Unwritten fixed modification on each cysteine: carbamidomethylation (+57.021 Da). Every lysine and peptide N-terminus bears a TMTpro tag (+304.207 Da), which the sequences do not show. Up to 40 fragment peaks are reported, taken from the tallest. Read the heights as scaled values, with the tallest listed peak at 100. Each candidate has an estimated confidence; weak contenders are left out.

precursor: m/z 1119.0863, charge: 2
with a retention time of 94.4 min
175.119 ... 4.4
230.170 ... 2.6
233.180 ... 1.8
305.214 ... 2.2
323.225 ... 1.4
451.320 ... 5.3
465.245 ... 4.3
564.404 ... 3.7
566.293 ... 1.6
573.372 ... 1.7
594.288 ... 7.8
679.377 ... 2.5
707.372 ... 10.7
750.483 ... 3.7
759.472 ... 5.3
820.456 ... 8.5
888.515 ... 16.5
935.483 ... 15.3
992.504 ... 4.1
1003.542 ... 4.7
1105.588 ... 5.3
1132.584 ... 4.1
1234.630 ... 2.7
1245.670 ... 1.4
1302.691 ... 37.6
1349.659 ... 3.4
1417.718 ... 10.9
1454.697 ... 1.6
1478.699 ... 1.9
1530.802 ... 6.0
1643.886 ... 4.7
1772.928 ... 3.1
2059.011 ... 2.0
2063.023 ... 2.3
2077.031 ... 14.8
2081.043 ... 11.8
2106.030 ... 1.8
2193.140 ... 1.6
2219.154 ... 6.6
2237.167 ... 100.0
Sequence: CELIN(deam)GIEDESVALTLR 99%
Theoretical neutral mass: 2236.1582 Da; Explained intensity: 82%; Cleavages seen: 12 of 16; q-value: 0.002; From protein: Hyaluronan and proteoglycan link protein 2 (Hapln2, Q9ESM2); Species: Rattus norvegicus; Precursor neutral mass: 2236.158 Da
Fragment matches: 175.119 y1 | 305.214 cleaved tag | 465.245 b1 | 566.293 a2 | 573.372 y5 | 594.288 b2 | 679.377 a3 | 707.372 b3 | 759.472 y7 | 820.456 b4 | 888.515 y8 | 935.483 b5 | 992.504 b6 | 1003.542 y9 | 1105.588 b7 | 1132.584 y10 | 1234.630 b8 | 1245.670 y11 | 1302.691 y12 | 1349.659 b9 | 1417.718 y13 | 1478.699 b10 | 1530.802 y14 | 1643.886 y15 | 1772.928 y16 | 2237.167 precursor

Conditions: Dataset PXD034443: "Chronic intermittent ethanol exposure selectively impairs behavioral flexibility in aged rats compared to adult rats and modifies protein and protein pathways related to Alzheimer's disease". The sample under study is from Rattus norvegicus. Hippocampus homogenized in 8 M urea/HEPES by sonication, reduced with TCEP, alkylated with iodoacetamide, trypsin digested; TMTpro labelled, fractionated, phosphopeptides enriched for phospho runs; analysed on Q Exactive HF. Sample details: material: hippocampus; time: aged (70 weeks old at start); tmt mix: ethanol gavage and water gavage rats; fraction: 13. The digestion used trypsin. MS instrument: Q Exactive HF.